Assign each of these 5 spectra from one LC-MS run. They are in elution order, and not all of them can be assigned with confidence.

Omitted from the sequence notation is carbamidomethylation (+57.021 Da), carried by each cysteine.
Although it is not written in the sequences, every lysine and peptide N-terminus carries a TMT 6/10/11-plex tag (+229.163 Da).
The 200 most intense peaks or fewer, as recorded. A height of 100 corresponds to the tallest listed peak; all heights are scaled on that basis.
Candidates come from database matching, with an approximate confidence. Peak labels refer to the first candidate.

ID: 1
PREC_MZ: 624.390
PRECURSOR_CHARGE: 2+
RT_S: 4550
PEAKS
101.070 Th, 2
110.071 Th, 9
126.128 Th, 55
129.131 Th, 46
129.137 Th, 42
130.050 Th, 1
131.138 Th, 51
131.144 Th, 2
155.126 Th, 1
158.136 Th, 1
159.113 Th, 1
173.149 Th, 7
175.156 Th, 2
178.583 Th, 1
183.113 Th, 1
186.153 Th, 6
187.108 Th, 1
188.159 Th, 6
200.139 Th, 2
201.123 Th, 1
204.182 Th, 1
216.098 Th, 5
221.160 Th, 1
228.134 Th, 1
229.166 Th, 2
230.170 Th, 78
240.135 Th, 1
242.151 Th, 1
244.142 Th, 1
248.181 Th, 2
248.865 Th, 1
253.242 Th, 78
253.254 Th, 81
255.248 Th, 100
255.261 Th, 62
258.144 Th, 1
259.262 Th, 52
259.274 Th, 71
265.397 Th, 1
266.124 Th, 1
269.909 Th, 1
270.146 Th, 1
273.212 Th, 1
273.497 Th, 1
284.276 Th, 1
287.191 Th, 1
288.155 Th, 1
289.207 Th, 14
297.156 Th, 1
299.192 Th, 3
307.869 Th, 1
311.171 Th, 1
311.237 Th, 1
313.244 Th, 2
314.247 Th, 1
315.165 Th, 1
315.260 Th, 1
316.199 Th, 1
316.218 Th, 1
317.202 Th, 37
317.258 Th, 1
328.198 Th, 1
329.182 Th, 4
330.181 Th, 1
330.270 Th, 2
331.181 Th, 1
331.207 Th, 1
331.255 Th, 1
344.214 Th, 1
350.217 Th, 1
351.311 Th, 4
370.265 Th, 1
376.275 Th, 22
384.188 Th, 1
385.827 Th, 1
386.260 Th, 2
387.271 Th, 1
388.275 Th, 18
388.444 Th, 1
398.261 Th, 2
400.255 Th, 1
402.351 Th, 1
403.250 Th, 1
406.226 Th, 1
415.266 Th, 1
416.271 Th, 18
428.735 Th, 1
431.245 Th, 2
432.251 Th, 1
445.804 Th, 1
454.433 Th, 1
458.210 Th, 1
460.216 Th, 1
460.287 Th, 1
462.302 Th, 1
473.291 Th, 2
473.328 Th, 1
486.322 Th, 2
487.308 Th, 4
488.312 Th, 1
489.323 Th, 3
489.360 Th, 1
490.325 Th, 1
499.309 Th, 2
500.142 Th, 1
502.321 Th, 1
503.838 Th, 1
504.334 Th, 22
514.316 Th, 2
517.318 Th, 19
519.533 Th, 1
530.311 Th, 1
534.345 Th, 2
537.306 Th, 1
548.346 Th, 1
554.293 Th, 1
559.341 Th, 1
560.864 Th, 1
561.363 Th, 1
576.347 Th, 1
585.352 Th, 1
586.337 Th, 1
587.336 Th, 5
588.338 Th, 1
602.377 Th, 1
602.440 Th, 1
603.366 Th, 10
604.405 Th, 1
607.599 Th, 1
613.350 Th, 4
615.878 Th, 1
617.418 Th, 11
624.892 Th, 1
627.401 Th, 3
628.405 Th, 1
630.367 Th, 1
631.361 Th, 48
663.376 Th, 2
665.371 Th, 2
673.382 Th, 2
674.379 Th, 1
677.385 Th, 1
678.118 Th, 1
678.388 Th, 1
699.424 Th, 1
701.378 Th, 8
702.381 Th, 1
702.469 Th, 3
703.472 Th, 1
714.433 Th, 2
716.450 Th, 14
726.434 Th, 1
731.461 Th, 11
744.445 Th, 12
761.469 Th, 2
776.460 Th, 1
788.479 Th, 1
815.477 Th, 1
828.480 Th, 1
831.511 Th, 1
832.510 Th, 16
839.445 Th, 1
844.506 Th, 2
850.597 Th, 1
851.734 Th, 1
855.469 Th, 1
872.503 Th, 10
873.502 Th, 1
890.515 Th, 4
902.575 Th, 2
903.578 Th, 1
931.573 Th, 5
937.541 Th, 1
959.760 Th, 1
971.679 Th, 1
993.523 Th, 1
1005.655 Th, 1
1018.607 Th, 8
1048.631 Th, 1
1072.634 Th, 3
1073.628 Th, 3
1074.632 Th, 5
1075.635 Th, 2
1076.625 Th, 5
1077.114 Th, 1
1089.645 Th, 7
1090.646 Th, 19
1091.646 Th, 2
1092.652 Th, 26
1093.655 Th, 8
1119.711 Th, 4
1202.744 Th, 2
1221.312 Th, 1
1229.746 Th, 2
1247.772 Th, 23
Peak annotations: 376.275 (y1), 504.334 (y2), 617.418 (y3), 731.461 (y4), 832.510 (y5), 931.573 (y6), 317.202 (b1), 416.271 (b2), 517.318 (b3), 631.361 (b4), 744.445 (b5), 872.503 (b6), 486.322 (y2-H2O), 487.308 (y2-NH3), 714.433 (y4-NH3), 815.477 (y5-NH3), 398.261 (b2-H2O), 499.309 (b3-H2O), 613.350 (b4-H2O), 726.434 (b5-H2O), 855.469 (b6-NH3), 289.207 (a1), 388.275 (a2), 489.323 (a3), 603.366 (a4), 716.450 (a5), 844.506 (a6), 615.878 (precursor-NH3++), 1247.772 (precursor), 297.156 (int. VTN-H2O), 311.171 (int. TNI-H2O), 315.165 (int. VTN), 329.182 (int. TNI), 101.070 (immonium Q), 230.170 (cleaved tag), 126.128 (tag reporter), 129.131 (tag reporter), 129.137 (tag reporter), 131.138 (tag reporter), 131.144 (tag reporter), 488.312 (y2-NH3 isotope), 490.325 (a3 isotope), 873.502 (b6 isotope)
Call: SVTNIQK
Conf.: 90%
Not ruled out: none close
Apparently also in the isolation window: NSVGNHQTVVNLK, charge 3, m/z 623.36; its peaks: 431.245 (b2), 489.360 (y2), 530.311 (b3), 587.336 (b4), 701.378 (b5), 702.469 (y4)

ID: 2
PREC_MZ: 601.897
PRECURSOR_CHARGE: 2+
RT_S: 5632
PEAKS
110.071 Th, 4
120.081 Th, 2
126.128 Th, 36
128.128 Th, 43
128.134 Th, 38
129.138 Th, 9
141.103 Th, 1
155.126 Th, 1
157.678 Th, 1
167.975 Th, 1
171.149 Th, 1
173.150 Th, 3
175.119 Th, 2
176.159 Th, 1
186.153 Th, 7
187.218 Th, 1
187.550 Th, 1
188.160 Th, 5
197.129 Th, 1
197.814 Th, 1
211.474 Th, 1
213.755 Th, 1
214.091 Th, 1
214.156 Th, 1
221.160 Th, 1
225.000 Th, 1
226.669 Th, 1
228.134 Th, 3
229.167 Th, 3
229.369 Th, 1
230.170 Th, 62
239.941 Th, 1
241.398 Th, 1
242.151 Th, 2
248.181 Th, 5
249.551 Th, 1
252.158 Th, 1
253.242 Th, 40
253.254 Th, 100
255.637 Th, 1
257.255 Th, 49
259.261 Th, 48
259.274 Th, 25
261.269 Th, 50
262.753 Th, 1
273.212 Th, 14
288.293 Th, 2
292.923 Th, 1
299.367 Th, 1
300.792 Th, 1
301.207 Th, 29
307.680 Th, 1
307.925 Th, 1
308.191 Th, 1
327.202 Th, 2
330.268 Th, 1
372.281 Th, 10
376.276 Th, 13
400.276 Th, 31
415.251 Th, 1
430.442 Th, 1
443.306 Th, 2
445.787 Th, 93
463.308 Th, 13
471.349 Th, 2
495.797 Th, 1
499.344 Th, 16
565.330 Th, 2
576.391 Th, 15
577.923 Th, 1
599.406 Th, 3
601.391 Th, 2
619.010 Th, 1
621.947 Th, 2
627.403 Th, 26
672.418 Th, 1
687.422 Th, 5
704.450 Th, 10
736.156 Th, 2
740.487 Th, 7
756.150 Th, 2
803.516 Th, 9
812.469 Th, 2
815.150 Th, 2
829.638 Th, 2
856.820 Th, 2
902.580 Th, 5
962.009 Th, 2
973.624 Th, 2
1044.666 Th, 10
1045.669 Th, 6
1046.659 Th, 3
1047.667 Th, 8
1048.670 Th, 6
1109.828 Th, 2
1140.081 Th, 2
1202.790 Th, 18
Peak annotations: 376.276 (y1), 463.308 (y2), 576.391 (y3), 704.450 (y4), 803.516 (y5), 902.580 (y6), 301.207 (b1), 400.276 (b2), 499.344 (b3), 627.403 (b4), 740.487 (b5), 687.422 (y4-NH3), 273.212 (a1), 372.281 (a2), 471.349 (a3), 599.406 (a4), 1202.790 (precursor), 327.202 (int. VVQ), 230.170 (cleaved tag), 126.128 (tag reporter), 128.128 (tag reporter), 128.134 (tag reporter), 129.138 (tag reporter)
Call: AVVQLSK
Conf.: 90%
Not ruled out: none close

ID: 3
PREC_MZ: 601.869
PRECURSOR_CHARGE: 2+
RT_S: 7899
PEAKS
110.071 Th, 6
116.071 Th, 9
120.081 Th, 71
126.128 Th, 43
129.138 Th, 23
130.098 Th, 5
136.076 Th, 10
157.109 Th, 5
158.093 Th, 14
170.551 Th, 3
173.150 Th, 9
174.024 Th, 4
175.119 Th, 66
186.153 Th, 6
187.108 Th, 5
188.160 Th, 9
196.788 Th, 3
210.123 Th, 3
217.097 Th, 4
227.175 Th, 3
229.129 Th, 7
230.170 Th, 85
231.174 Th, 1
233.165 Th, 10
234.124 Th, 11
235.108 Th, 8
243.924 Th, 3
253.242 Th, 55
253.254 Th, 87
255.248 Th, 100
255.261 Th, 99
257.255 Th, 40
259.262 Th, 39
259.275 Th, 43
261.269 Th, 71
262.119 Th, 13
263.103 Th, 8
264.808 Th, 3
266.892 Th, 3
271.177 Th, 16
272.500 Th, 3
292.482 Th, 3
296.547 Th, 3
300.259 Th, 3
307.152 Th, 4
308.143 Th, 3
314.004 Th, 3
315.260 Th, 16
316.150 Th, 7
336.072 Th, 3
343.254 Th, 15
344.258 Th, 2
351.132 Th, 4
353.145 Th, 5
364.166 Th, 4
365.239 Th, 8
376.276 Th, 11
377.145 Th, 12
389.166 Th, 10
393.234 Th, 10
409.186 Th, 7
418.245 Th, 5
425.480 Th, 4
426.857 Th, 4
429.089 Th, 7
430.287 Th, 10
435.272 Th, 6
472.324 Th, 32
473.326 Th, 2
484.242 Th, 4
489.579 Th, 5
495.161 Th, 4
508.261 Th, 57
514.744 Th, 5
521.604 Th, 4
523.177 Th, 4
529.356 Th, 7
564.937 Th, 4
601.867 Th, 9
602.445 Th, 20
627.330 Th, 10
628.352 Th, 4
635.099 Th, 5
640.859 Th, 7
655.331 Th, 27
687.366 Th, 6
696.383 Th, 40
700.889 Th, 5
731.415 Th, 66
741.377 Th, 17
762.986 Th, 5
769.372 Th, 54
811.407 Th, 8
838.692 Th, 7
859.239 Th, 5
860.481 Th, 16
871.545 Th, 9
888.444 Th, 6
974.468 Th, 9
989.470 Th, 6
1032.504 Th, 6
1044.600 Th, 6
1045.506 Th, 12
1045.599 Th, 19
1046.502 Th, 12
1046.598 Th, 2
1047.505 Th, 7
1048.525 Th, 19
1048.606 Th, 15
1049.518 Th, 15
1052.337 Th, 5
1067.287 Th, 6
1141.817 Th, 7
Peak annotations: 175.119 (y1), 472.324 (y4), 860.481 (y8), 343.254 (b1), 430.287 (b2), 529.356 (b3), 731.415 (b5), 157.109 (y1-H2O), 158.093 (y1-NH3), 229.129 (y2-NH3), 315.260 (a1), 601.867 (precursor++), 230.170 (cleaved tag), 126.128 (tag reporter), 129.138 (tag reporter), 231.174 (cleaved tag isotope), 344.258 (b1 isotope), 473.326 (y4 isotope)
Call: ISVSDILAR
Conf.: 35%
Not ruled out: none close

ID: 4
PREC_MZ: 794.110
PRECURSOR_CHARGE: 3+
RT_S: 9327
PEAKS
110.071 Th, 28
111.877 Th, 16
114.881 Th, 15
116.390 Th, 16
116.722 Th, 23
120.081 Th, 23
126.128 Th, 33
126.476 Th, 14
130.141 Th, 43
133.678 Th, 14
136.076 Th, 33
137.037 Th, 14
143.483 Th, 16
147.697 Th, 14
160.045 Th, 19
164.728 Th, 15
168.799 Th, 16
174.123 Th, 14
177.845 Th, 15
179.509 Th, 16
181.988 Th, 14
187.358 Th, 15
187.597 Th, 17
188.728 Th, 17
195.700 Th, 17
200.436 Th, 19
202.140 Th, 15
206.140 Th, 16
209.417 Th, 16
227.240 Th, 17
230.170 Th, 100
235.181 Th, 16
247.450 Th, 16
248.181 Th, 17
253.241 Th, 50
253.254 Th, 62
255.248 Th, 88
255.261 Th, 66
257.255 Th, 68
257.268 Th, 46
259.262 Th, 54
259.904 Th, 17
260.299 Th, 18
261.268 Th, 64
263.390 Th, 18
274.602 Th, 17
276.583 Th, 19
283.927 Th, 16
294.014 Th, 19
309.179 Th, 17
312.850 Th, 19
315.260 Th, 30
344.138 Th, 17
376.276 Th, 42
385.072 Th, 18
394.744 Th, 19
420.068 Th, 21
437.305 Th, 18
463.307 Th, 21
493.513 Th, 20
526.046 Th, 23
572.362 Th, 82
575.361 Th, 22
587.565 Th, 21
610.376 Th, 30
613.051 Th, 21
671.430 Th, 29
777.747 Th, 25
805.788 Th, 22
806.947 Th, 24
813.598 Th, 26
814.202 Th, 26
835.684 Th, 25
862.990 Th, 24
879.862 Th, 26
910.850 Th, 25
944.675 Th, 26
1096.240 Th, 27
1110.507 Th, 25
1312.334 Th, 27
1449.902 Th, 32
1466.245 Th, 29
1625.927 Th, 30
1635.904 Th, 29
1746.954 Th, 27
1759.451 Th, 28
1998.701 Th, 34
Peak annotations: -
Call: not identified

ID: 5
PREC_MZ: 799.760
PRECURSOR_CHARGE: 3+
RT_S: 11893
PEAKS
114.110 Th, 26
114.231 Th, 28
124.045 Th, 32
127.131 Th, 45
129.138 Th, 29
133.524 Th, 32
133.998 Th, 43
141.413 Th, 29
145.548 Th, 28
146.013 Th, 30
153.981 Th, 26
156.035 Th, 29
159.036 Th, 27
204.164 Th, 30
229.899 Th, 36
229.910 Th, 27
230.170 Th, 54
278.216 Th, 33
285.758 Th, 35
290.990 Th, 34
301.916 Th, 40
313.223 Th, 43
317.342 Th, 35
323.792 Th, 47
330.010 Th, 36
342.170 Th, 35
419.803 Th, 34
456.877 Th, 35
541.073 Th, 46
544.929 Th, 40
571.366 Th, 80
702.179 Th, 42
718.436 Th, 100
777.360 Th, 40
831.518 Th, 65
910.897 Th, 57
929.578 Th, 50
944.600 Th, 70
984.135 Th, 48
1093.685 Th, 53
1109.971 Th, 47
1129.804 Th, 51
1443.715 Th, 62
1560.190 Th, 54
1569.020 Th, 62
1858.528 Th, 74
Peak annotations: 571.366 (b3), 718.436 (b4), 831.518 (b5), 944.600 (b6), 230.170 (cleaved tag), 127.131 (tag reporter), 129.138 (tag reporter)
Call: LIDFIITPENMDCMVK
Conf.: 45%
Not ruled out: none close

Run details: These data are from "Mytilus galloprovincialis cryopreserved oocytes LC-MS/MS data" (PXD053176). Sample origin: Mytilus galloprovincialis. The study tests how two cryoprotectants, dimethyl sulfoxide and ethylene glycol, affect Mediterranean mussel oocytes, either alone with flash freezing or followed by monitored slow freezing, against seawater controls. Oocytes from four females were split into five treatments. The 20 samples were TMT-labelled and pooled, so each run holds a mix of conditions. Conditions of this sample: material: oocytes; multiplexed conditions: seawater control, DMSO 1.5 M, ethylene glycol 1.5 M, each cryoprotectant with flash freezing or monitored slow freezing; fraction: 6. Protein digestion was performed with trypsin. The peptides were measured on LTQ Orbitrap Elite.